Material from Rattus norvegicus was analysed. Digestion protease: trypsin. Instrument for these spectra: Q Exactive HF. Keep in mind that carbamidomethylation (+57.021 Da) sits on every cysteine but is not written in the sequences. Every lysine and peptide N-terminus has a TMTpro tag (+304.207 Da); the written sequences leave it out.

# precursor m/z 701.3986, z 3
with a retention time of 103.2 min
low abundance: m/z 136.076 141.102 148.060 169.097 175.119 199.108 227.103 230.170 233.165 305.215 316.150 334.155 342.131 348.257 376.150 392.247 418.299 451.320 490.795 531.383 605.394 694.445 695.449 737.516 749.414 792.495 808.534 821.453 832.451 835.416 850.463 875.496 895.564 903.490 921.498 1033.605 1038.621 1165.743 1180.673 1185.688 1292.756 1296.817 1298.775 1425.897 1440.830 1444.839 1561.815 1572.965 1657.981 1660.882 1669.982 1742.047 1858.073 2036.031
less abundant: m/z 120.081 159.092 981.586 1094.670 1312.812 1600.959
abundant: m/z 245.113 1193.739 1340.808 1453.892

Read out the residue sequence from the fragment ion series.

The precursor at m/z 701.3986, charge 3+, has a neutral mass of 2101.174 Da.

Reading the y ions from the C-terminus, with water plus a proton (19.018) as the start:
y1 148.060: +129.042 = E
y2 245.113: +97.053 = P
y3 316.150: +71.037 = A
Remaining mass between the last y ion and MH+: 1786.03 = an unread stretch

b ladder, starting at 1.007 for a proton, read from the N-terminus:
b1 737.516: +736.509 = K(+304.21) with the terminal +304.21
b3 981.586: +244.070 = a gap that may be D + E, or M(+15.99) + P (this step gives no order)
b4 1094.670: +113.084 = L/I
b5 1193.739: +99.069 = V
b6 1340.808: +147.069 = F
b7 1453.892: +113.084 = L/I
b8 1600.959: +147.067 = F
b10 1858.073: +257.114 = a gap that may be A + W, or E + Q (this step gives no order)
What is left from the last b ion to MH+ less water: 226.10 = a gap that may be E + P (this step gives no order)

Between the cleavages of b 1600.959 and y 316.150, by the precursor mass: 186.08 = W

These steps get as far as K<gap 244.070>LVFLFWAPE, leaving the gaps open. Each L may be isoleucine.

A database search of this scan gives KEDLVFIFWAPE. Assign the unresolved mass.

Gap 244.070 -> ED (244.070)
The whole peptide comes to 2101.175 Da, against 2101.174 measured.

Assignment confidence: 99%
Peak labels: 120.081 (immonium F), 141.102 (internal AP-CO), 148.060 (y(1)), 159.092 (immonium W), 169.097 (internal AP), 227.103 (y(2)-H2O), 245.113 (y(2)), 305.215 (intact tag), 316.150 (y(3)), 334.155 (internal FW), 737.516 (b(1)), 981.586 (b(3)), 1094.670 (b(4)), 1165.743 (a(5)), 1193.739 (b(5)), 1312.812 (a(6)), 1340.808 (b(6)), 1425.897 (a(7)), 1453.892 (b(7)), 1572.965 (a(8)), 1600.959 (b(8)), 1858.073 (b(10))